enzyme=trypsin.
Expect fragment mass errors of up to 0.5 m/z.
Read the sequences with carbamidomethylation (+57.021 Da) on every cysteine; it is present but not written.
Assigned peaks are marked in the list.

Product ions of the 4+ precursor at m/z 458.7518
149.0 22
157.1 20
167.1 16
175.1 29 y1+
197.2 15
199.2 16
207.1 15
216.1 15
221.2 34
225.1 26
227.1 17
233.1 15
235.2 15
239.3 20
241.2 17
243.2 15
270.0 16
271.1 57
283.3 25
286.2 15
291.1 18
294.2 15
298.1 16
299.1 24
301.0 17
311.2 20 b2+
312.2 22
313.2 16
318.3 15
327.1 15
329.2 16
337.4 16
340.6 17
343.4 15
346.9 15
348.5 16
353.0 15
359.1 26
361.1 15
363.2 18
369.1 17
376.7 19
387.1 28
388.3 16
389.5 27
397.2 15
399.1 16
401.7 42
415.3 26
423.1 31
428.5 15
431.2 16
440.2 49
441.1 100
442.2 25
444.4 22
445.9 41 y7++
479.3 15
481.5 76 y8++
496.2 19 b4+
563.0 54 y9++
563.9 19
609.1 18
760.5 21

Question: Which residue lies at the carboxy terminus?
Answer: Arginine, R.

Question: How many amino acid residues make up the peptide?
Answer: Residue count: 15.

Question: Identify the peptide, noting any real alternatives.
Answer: YFKGIVYAISPDRFR
Match confidence: 0.99